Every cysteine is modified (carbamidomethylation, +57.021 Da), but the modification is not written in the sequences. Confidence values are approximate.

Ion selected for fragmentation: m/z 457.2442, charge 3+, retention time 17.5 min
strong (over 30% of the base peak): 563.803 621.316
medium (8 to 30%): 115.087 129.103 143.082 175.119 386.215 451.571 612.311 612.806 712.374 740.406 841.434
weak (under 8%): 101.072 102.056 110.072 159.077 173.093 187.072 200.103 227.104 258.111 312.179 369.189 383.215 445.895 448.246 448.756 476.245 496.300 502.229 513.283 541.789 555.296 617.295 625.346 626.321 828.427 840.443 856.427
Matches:
- KDTERPSGIPNR - 99%
Chemical formula: C56H96N20O20 | Calculated mass: 1368.7110 Da | Precursor mass error: -0.1 ppm | Matched intensity: 64% | Neutral mass: 1368.711 Da | Stretches of unproven order: P6-I9, P10-N11
Identified fragments: y_1 = 175.119 | y_3 = 386.215 | y_7 = 740.406 | y_8^2 = 448.756 | y_9^2 = 513.283 | y_10^2 = 563.803 | y_11^2 = 621.316 | b_3^2 = 173.093 | y_3-NH3 = 369.189 | y_6-H2O = 625.346 | y_6-NH3 = 626.321 | y_11-NH3^2 = 612.806 | b_2-NH3 = 227.104 | b_5-H2O = 612.311 | parent-NH3^3 = 451.571 | internal DTER = 502.229 | immonium E = 102.056

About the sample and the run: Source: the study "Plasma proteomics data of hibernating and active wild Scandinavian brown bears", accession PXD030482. Sample: Ursus arctos arctos. Sample details: material: blood plasma (EDTA); extract: 50K MWCO filter permeate. Proteins were digested with trypsin. Data were collected with HCD fragmentation on Q Exactive HF.